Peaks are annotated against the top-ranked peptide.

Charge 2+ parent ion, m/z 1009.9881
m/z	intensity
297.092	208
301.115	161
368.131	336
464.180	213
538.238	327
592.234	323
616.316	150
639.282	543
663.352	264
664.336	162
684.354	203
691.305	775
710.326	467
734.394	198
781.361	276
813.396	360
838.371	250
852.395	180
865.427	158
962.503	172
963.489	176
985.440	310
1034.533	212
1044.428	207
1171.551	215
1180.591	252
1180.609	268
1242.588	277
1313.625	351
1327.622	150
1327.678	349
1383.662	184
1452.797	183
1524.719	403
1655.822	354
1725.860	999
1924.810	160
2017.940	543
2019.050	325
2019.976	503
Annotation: 663.35: y6; 734.39: y7 +A; 962.50: y9 +VE; 1180.61: y11 +FA; 1327.68: y12 +F; 664.34: y12^2; 301.12: b3 +NDA; 464.18: b4 +Y; 592.23: b5 +Q; 691.31: b6 +V; 838.37: b7 +F; 985.44: b8 +F
Top hit: NDAYQVFFAVEANGAFVR picked at isotope +1
Chance of being right: 0.90
Not ruled out: none found
Modifications: none | Bonds covered: 9 of 17

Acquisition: The specimen is from Chryseobacterium nematophagum. Recorded for this sample: material: culture supernatant (secreted proteins); genotype: wild type; time: overnight culture; extract: TCA precipitation. The peptides result from digestion with trypsin. Recorded on timsTOF HT.